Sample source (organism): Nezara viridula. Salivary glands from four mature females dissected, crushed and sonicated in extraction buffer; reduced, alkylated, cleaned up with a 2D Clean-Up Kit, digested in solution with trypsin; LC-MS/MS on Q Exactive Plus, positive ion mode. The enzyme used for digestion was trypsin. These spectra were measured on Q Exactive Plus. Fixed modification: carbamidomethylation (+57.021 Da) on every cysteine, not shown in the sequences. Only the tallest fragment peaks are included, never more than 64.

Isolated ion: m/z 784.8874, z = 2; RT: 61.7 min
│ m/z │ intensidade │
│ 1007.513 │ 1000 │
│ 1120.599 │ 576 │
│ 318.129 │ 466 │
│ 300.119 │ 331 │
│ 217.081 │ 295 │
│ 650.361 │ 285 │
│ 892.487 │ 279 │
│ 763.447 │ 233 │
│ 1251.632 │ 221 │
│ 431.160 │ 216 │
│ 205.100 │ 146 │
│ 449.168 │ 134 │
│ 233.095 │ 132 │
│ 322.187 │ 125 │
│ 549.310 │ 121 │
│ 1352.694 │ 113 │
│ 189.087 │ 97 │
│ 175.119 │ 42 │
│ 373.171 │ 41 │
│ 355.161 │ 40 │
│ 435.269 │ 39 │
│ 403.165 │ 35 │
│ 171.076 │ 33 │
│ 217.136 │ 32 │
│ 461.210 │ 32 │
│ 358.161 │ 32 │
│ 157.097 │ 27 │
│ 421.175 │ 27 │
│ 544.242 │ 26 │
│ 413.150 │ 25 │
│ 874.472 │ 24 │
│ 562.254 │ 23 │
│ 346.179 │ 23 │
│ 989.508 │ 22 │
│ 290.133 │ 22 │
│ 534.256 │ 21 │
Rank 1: SETMIDELTNIFR
Match probability: 0.99
PTMs: none; Calculated mass: 1567.7552 Da; Error: +3.2 ppm; Explained intensity: 95%; Bond coverage: 11 of 12; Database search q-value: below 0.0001; Protein: AMP deaminase (NEZAVI_LOCUS12726, A0A9P0MVR6); Taxon: Nezara viridula; Precursor neutral mass: 1567.760 Da; Residues the ladder does not order: S1-E2
Peak annotations: {"175.119": "y1", "189.087": "a2", "205.100": "internal TM-CO", "217.081": "b2", "233.095": "internal TM", "290.133": "a3", "300.119": "b3-H2O", "318.129": "b3", "322.187": "y2", "346.179": "internal TMI", "358.161": "internal IDE", "421.175": "a4", "431.160": "b4-H2O", "435.269": "y3", "449.168": "b4", "534.256": "a5", "544.242": "b5-H2O", "549.310": "y4", "562.254": "b5", "650.361": "y5", "763.447": "y6", "874.472": "y7-H2O", "892.487": "y7", "989.508": "y8-H2O", "1007.513": "y8", "1120.599": "y9", "1251.632": "y10", "1352.694": "y11"}